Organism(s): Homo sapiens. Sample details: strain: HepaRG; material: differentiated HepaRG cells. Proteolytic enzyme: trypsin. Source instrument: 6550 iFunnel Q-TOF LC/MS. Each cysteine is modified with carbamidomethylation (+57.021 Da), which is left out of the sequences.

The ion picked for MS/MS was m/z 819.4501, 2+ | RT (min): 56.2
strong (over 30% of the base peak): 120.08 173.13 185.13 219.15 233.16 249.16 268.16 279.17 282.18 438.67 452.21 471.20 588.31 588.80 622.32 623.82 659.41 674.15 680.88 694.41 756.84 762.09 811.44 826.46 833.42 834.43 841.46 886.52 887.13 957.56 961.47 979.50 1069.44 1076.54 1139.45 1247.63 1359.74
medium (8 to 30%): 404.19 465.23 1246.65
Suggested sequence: FVSLEGFAQPVAIFL [high, 85%]; alternatively something unlisted [very low, 15%]
Modified residues: none | Elemental formula: C81H120N16O20 | Calculated mass: 1636.8865 Da | Precursor mass error: -0.5 ppm | Share of listed intensity explained: 27% | From protein: Liver carboxylesterase 1 (CES1, P23141) | Residues: 37-51 | Observed mass: 1636.886 Da | Termini: one end was not made by the enzyme | Order taken from the database: F1-Q9, V11-A12, F14-L15
Peak annotations: 120.08 -> imm(F), 219.15 -> a2, 279.17 -> y2, 659.41 -> y6, 833.42 -> b8-H2O, 834.43 -> b8-H2O 13C, 961.47 -> b9-H2O, 979.50 -> b9, 1076.54 -> b10, 1246.65 -> b12, 1359.74 -> b13